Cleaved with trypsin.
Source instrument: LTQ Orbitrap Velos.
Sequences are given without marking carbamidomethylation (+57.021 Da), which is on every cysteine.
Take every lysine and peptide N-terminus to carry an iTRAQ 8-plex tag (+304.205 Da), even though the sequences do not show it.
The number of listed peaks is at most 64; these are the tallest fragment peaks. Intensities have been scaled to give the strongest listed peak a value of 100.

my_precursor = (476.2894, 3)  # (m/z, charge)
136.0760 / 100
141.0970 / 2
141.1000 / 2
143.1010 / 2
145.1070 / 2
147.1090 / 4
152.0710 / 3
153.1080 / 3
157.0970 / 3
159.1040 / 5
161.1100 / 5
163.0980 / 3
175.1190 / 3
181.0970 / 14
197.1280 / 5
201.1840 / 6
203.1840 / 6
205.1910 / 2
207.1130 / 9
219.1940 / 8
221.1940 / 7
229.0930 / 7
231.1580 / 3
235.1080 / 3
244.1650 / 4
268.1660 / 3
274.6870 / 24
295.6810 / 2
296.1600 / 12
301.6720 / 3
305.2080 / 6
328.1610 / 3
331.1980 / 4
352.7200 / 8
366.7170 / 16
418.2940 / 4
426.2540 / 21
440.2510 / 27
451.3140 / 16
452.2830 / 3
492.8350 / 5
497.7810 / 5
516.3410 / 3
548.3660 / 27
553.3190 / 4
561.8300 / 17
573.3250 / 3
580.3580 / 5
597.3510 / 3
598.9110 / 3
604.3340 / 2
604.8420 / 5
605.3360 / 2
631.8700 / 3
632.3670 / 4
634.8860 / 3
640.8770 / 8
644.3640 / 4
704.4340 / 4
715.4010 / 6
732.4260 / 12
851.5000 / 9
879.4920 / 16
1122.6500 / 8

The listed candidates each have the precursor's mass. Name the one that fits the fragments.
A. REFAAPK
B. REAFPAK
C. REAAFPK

Option C.

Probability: 0.99
Ions assigned:
m/z 231.1580: b1++
m/z 274.6870: y2++
m/z 295.6810: b2++
m/z 305.2080: cleaved tag
m/z 331.1980: b3++
m/z 366.7170: b4++
m/z 440.2510: b5++
m/z 451.3140: y1
m/z 548.3660: y2
m/z 573.3250: b2-NH3
m/z 644.3640: b3-NH3
m/z 704.4340: a4
m/z 715.4010: b4-NH3
m/z 732.4260: b4
m/z 851.5000: a5
m/z 879.4920: b5